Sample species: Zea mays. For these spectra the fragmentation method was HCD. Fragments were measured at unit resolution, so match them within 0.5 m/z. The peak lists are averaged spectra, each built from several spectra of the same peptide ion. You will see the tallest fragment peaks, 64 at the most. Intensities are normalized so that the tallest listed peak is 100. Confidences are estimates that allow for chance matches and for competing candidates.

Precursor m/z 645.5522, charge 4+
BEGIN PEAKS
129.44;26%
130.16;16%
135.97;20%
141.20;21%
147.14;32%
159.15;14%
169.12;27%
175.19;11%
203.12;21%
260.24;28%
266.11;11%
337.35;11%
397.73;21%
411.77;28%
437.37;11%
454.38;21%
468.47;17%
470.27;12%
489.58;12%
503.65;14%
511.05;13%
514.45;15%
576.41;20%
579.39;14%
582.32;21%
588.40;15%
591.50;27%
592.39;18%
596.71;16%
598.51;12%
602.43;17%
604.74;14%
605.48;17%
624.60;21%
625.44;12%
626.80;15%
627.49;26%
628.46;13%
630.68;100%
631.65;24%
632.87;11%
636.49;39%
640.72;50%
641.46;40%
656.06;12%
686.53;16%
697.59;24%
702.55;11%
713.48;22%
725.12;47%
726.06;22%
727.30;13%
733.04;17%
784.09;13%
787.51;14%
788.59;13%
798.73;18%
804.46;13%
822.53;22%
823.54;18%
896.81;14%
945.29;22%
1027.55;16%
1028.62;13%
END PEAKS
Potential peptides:
* TENSRPHLASDANAESWHSNDIK (prob. 99%)
Mods: none; Formula: C107H163N35O40; Share of listed intensity explained: 31%; Cleavages seen: 12 of 22; Residues whose order the peaks leave open: T1-R5, P6-H7, S10-D11, E15-W17, S19-D21
What each peak is: y(1)-NH3 130.16 | y(1) 147.14 | imm(W) 159.15 | a(2) 203.12 | y(2) 260.24 | b(7)^2 411.77 | b(8)^2 468.47 | y(5) 576.41 | b(5) 588.40 | b(12)^2 640.72 | precursor-H2O^4 641.46 | y(12)^2 686.53 | b(13)^2 697.59 | y(6) 713.48 | b(14)^2 733.04 | y(14)^2 787.51 | b(7)-H2O 804.46 | b(7) 822.53